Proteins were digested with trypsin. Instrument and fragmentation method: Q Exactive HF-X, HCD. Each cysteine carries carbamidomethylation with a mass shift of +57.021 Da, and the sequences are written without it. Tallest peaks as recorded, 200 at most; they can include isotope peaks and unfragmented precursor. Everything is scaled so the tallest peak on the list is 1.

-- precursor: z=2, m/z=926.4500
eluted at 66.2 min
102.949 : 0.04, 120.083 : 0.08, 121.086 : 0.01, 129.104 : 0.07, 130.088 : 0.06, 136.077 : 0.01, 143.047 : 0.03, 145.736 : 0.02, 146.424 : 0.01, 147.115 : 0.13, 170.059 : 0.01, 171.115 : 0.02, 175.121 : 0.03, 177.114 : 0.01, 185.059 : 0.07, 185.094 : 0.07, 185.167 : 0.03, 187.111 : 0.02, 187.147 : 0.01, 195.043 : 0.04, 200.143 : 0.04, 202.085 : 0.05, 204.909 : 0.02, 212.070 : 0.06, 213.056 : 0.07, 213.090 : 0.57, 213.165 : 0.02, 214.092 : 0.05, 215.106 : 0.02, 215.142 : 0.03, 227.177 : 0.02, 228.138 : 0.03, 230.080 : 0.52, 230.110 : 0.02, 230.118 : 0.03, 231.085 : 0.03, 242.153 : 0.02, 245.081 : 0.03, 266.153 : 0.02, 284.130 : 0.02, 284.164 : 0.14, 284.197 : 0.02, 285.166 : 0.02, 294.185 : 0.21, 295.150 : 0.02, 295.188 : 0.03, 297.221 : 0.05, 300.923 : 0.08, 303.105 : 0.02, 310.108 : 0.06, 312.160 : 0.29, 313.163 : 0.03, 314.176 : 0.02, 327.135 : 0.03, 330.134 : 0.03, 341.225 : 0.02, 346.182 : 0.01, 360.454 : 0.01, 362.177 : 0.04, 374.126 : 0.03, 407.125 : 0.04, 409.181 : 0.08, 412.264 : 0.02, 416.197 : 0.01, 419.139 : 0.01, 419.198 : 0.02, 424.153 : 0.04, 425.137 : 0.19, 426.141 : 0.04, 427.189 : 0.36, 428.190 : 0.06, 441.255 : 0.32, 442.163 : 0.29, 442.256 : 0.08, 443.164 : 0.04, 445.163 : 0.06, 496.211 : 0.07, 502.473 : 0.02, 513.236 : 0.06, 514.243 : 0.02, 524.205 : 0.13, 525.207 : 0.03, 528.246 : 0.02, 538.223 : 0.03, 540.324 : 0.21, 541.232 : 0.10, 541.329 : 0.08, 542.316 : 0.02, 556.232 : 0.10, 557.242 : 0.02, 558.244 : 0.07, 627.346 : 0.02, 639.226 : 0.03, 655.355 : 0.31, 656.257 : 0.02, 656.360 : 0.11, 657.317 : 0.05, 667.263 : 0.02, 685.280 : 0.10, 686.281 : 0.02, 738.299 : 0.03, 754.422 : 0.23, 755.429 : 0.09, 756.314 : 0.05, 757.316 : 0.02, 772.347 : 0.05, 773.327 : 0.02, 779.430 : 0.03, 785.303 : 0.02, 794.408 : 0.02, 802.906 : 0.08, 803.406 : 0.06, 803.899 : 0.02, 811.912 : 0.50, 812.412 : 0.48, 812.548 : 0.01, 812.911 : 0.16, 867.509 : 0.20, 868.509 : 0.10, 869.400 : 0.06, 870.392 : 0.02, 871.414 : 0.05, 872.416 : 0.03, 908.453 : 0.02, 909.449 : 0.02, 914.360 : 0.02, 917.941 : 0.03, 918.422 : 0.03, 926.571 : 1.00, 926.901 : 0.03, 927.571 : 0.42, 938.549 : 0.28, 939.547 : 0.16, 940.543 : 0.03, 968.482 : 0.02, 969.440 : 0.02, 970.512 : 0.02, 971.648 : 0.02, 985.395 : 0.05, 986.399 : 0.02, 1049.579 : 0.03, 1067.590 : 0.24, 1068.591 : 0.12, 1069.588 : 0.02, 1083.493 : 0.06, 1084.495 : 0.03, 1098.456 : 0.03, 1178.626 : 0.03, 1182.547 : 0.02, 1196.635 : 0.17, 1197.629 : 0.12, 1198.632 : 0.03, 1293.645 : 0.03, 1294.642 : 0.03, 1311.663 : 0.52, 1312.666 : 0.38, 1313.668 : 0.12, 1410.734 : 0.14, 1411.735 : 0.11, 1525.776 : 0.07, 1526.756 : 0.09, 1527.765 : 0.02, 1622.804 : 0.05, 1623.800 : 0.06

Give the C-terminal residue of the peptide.
Lysine, K.

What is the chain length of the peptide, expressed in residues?
Residue count: 16.

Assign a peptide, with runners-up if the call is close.
DNPDVDEEALVDVFFK
ID confidence: almost certain

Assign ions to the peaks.
147.115 → y1
294.185 → y2
441.255 → y3
540.324 → y4
655.355 → y5
754.422 → y6
867.509 → y7
938.549 → y8
1067.590 → y9
1196.635 → y10
1311.663 → y11
1410.734 → y12
1622.804 → y14
811.912 → y14^2+
230.080 → b2
327.135 → b3
442.163 → b4
541.232 → b5
656.257 → b6
785.303 → b7
985.395 → b9
129.104 → y1-18
130.088 → y1-17
1049.579 → y9-18
1178.626 → y10-18
1293.645 → y11-18
1294.642 → y11-17
802.906 → y14-18^2+
212.070 → b2-18
213.056 → b2-17
310.108 → b3-17
424.153 → b4-18
425.137 → b4-17
524.205 → b5-17
202.085 → a2
513.236 → a5
917.941 → precursor-17^2+
185.094 → int. PD-28
187.111 → int. DV-28
213.090 → int. PD
215.106 → int. DV
245.081 → int. DE
295.150 → int. FF
312.160 → int. PDV
314.176 → int. EAL
330.134 → int. DVD
362.177 → int. DVF
374.126 → int. DEE
427.189 → int. PDVD
445.163 → int. DEEA
556.232 → int. PDVDE
685.280 → int. PDVDEE
120.083 → F immonium
121.086 → F immonium isotope
214.092 → int. PD isotope
231.085 → b2 isotope
295.188 → y2 isotope
313.163 → int. PDV isotope
426.141 → b4-17 isotope
428.190 → int. PDVD isotope
442.256 → y3 isotope
443.164 → b4 isotope
514.243 → a5 isotope
525.207 → b5-17 isotope
541.329 → y4 isotope
656.360 → y5 isotope
686.281 → int. PDVDEE isotope
755.429 → y6 isotope
803.406 → y14-18^2+ isotope
812.412 → y14^2+ isotope
812.911 → y14^2+ 2nd isotope
868.509 → y7 isotope
939.547 → y8 isotope
940.543 → y8 2nd isotope
986.399 → b9 isotope
1068.591 → y9 isotope
1069.588 → y9 2nd isotope
1197.629 → y10 isotope
1198.632 → y10 2nd isotope
1312.666 → y11 isotope
1313.668 → y11 2nd isotope
1411.735 → y12 isotope
1623.800 → y14 isotope

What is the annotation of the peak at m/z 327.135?
At m/z 327.135: b3, corresponding to the first 3 residues (DNP), charge 1+.